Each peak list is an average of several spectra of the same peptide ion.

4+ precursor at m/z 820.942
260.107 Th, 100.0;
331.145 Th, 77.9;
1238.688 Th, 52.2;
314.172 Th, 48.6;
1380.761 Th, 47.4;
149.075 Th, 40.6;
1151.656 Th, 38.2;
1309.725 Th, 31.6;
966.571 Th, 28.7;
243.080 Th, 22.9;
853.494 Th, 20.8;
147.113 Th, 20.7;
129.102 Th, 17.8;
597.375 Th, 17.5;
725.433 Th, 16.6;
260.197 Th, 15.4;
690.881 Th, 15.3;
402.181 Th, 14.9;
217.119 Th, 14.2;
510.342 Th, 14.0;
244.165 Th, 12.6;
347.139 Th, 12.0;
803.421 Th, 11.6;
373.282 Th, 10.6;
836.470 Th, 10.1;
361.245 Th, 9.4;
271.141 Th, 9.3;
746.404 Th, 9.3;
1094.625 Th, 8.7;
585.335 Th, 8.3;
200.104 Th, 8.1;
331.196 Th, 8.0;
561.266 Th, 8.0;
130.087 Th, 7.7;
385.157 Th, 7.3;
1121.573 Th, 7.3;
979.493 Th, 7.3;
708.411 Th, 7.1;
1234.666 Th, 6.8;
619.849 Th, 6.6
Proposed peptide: ELLN[+0.9840]LLREQFN[+0.9840]LRMQAASGQLQQSHLLK (probable)
Formula: C143H238N42O44S | Calculated mass: 3279.7398 Da | Source protein: Large ribosomal subunit protein uL29 (rpmC, P0A7M6) | Location: 17-44
Peak assignments:
y1-18	129.102
y1-17	130.087
y1	147.113
internal-QA	200.104
internal-MQ	260.107
y2	260.197
internal-QAA	271.141
internal-MQA	331.145
y3	373.282
internal-MQAA	402.181
y4	510.342
y5	597.375
y11^2	619.849
y13^2	690.881
y6-17	708.411
y6	725.433
y14-17^2	746.404
y8	966.571
y9	1094.625
y10	1151.656
y11	1238.688
y12	1309.725
y13	1380.761

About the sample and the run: The sample originates from Escherichia coli. Which fragmentation method? HCD.